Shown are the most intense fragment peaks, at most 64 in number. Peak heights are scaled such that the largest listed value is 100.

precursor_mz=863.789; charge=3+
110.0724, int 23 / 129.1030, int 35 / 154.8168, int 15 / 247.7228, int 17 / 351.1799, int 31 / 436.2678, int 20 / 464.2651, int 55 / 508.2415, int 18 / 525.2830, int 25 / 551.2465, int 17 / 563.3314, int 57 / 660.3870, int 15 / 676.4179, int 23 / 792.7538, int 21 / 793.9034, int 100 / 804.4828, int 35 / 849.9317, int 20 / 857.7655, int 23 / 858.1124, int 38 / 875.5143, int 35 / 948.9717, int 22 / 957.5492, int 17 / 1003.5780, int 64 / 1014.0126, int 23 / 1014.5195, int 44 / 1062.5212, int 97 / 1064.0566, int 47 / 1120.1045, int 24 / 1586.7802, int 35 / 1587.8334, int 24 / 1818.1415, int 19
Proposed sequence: GGVHLVLQAQPGANGKPITKDDMDK (confidence 90%)
Mods: none; Elemental formula: C111H185N33O36S; Monoisotopic mass: 2588.3381 Da; Bonds covered: 9 of 24; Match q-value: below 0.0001; Organism: Acididesulfobacillus acetoxydans; Measured neutral mass: 2588.345 Da; Order taken from the database: G1-V3, P11-K16, P17-K25
Assignments: 110.0724 = imm H, 129.1030 = y1-H2O, 351.1799 = b4, 436.2678 = a5, 464.2651 = b5, 525.2830 = int. PGANGK, 563.3314 = b6, 676.4179 = b7, 792.7538 = y22(3+), 793.9034 = y15(2+), 804.4828 = b8, 858.1124 = precursor-NH3(3+), 875.5143 = b9, 948.9717 = y18-NH3(2+), 1003.5780 = b10, 1014.0126 = y19(2+), 1014.5195 = y19(2+) isotope, 1062.5212 = y9, 1120.1045 = y21(2+), 1586.7802 = y15

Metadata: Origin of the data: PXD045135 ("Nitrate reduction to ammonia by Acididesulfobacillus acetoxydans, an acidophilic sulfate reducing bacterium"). Source species: Acididesulfobacillus acetoxydans. Digestion protease: trypsin. Mass spectrometer: Orbitrap Exploris 480. Fragmentation method: HCD.